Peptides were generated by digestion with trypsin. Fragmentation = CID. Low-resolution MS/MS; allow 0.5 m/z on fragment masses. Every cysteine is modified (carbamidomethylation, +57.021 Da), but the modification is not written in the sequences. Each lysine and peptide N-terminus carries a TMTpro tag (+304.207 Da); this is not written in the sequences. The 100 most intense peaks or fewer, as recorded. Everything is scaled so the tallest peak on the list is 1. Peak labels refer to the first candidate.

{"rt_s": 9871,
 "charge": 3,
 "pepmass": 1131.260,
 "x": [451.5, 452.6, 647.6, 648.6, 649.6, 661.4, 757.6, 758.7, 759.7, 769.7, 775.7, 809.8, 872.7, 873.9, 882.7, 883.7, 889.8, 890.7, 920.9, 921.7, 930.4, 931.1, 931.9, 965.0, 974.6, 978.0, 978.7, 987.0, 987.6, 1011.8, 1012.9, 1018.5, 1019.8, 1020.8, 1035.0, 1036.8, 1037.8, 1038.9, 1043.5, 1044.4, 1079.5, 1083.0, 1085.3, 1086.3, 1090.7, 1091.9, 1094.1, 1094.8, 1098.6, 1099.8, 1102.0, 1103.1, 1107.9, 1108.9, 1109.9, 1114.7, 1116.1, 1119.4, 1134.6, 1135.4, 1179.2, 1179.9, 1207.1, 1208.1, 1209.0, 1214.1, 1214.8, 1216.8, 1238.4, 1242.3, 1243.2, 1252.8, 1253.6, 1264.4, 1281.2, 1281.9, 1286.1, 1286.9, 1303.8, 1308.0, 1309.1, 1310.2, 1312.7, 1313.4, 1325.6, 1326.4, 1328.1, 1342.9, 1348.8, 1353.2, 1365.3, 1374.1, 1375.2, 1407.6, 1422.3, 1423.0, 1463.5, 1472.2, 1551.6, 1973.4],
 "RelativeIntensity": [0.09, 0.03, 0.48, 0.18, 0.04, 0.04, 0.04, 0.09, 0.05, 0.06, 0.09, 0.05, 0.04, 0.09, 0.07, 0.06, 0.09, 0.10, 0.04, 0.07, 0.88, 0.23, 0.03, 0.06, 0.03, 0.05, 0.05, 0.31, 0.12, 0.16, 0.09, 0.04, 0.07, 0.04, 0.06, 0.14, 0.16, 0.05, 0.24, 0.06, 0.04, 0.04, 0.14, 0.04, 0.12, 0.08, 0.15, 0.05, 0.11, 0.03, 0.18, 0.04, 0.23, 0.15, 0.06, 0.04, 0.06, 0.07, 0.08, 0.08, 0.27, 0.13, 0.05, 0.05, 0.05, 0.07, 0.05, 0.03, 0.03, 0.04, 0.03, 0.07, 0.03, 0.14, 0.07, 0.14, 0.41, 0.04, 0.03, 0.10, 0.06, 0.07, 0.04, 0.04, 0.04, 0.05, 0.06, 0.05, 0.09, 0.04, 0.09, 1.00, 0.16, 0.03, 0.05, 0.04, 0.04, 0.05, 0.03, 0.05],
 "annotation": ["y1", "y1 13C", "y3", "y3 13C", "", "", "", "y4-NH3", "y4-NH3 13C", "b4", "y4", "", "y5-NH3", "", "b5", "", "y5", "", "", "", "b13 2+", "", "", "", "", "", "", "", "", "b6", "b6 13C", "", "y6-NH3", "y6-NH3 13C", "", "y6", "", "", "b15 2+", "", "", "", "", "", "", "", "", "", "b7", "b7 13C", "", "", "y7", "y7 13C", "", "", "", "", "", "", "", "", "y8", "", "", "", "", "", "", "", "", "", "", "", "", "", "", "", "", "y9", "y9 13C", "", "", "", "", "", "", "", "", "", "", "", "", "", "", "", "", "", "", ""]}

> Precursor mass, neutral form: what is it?
3390.758 Da, calculated as (m/z − 1.00728) × 3.

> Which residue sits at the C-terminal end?
That is lysine (K).

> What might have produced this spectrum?
DTTFLESDCDEQLLITVAFNQPVK, probability 0.99

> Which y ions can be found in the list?
y1, y3, y4, y5, y6, y7, y8 and y9.

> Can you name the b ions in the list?
b4, b5, b6, b7, b13 and b15.

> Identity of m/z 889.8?
The ion observed at m/z 889.8 is y5. It represents the last 5 residues (NQPVK), charge 1+.